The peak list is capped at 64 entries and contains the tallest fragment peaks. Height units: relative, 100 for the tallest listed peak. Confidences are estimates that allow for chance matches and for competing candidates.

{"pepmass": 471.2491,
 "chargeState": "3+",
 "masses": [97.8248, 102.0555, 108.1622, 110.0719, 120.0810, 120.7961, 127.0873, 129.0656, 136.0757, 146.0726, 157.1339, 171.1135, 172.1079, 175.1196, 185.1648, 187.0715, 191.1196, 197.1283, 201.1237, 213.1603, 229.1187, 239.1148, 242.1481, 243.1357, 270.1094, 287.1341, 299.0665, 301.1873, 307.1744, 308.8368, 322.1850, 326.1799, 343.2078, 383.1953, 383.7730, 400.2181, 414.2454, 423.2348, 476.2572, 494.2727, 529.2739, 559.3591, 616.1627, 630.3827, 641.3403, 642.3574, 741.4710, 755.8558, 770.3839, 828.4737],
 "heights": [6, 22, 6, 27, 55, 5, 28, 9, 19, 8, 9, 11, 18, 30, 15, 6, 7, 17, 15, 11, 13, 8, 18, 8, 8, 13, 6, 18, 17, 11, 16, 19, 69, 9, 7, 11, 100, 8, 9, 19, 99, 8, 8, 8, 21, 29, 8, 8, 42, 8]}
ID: ALHTAFELDAPAR
Certainty: firm
Modifications: none
Calculated monoisotopic mass: 1410.7256 Da
Mass error: -0.1 ppm
Share of listed intensity explained: 68%
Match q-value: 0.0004
Neutral mass: 1410.725 Da
Order not fixed by the main ion series: A1-H3, P11-A12
Annotated peaks:
immonium E 102.0555
immonium H 110.0719
immonium F 120.0810
a2 157.1339
y3^2+ 172.1079
y1 175.1196
DA internal 187.0715
LD-28 internal 201.1237
LD internal 229.1187
HT internal 239.1148
EL internal 243.1357
b3 322.1850
y3-17 326.1799
y3 343.2078
y4 414.2454
b4 423.2348
b5-18 476.2572
b5 494.2727
y5 529.2739
b6 641.3403
y6 642.3574
b7 770.3839

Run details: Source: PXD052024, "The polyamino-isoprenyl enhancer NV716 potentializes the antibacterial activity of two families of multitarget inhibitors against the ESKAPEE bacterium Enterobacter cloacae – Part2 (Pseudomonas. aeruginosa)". Derived from Pseudomonas aeruginosa BWHPSA046. Recorded for this sample: strain: PAO1; material: total cell lysate; extract: streptavidin enrichment of desthiobiotin-clicked proteins. Cleavage enzyme: trypsin. Instrument = Q Exactive Plus. Peaks come from MaxQuant's processed lists, in which most multiply charged fragments are given as 1+.